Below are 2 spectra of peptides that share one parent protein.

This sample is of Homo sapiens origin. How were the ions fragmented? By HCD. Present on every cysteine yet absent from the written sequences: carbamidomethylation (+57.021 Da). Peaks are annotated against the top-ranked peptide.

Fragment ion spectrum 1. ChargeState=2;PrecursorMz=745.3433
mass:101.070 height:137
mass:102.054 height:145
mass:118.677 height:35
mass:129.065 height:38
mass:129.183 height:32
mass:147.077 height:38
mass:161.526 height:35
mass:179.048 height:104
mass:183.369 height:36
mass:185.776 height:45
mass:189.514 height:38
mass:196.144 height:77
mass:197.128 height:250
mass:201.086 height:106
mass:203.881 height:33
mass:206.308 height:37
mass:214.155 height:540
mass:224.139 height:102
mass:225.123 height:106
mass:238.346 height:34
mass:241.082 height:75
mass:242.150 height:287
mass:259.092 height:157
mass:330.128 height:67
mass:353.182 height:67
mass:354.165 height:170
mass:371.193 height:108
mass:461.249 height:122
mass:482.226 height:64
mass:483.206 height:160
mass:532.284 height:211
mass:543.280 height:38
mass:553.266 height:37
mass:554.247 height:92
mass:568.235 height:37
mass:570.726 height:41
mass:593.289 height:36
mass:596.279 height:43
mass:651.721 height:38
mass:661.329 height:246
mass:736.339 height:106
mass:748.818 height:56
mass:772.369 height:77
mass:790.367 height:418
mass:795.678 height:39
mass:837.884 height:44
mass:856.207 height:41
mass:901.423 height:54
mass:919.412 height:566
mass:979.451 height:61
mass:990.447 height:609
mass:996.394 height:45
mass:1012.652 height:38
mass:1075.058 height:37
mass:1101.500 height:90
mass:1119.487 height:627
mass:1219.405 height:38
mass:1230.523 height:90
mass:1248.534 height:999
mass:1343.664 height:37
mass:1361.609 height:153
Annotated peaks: y1 +Q at 147.077, y4 +SRA at 461.249, y5 +A at 532.284, y6 +E at 661.329, y7 +E at 790.367, y8 +E at 919.412, y9 +A at 990.447, y10 +E at 1119.487, y11 +E at 1248.534, y12 +L at 1361.609, b2 +QL at 242.150, b3 +E at 371.193, y1-H2O at 129.065, y2-NH3 at 201.086, y11-H2O at 1230.523, b2-H2O at 224.139, b2-NH3 at 225.123, b3-H2O at 353.182, b3-NH3 at 354.165, b4-H2O at 482.226, b4-NH3 at 483.206, b5-H2O at 553.266, b5-NH3 at 554.247, a1 at 101.070, a2 at 214.155, precursor-H2O++ at 736.339, internal EE-H2O at 241.082, internal EE at 259.092, internal EEA at 330.128, imm. E at 102.054
Interpretation: QLEEAEEEASRAQ (0.90); QLEEAEEEATRAN (0.05)
The evidence is split between these peptides.

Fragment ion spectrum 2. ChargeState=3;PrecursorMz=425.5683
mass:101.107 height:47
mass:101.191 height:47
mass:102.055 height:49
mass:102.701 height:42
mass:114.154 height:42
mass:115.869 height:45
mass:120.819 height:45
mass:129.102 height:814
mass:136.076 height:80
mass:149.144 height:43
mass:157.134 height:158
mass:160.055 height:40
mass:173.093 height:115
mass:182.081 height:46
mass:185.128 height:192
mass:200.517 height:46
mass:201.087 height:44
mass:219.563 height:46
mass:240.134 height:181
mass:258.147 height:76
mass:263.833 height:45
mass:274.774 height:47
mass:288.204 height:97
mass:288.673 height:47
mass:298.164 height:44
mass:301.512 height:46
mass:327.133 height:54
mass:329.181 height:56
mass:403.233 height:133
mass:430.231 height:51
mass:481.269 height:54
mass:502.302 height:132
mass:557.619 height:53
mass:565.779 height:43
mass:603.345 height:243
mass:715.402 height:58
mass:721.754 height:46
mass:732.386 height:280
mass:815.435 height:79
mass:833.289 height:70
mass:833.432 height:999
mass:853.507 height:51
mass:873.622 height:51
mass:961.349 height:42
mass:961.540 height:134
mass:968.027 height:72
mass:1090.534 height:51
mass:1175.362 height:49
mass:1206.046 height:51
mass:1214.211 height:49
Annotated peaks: y2 +RL at 288.204, y3 +D at 403.233, y4 +V at 502.302, y5 +T at 603.345, y6 +E at 732.386, y7 +T at 833.432, y8 +K at 961.540, y8++ at 481.269, b2 +LA at 185.128, y7-H2O at 815.435, a2 at 157.134, internal AE-CO at 173.093, internal AE at 201.087, internal EK-H2O at 240.134, internal EK at 258.147, internal AEK at 329.181, internal AEKT at 430.231, imm. K at 101.107, imm. E at 102.055
Interpretation: LAEKTETVDRL (0.99)

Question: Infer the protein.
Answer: Myosin-14 (MYH14, Q7Z406).